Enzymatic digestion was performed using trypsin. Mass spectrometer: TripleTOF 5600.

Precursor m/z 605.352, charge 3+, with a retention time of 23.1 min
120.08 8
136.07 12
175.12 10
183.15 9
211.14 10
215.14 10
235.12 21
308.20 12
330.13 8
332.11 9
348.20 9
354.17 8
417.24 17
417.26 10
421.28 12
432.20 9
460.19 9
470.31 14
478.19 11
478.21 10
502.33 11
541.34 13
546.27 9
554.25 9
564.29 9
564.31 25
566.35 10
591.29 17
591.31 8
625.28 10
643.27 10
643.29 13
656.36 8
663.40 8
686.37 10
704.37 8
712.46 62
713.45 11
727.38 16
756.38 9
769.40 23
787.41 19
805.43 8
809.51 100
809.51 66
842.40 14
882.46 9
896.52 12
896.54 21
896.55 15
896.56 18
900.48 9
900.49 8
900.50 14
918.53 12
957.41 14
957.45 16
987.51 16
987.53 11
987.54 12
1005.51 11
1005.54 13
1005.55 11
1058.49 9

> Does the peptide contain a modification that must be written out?
The answer is no.

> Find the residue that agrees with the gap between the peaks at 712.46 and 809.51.
Observed 97.05, residue mass 97.05, matched to proline (P).

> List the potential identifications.
ENPHILTLSPPILLEK, 0.99

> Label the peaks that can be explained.
int. PPI (308.20) | int. PHI (348.20) | int. PPIL (421.28) | b4-H2O (460.19) | b4 (478.21) | y4 (502.33) | int. PILLE (566.35) | b5 (591.29) | b11-H2O^2 (591.31) | b6-H2O (686.37) | b6 (704.37) | y6 (712.46) | b7-H2O (787.41) | b7 (805.43) | y7 (809.51) | y8 (896.55) | b8-H2O (900.49) | b9-H2O (987.53) | b9 (1005.54)

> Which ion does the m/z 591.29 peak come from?
m/z: 591.29 | Ion: b5 | Description: the first 5 residues (ENPHI), charge 1+

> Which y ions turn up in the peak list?
y4, y6, y7 and y8.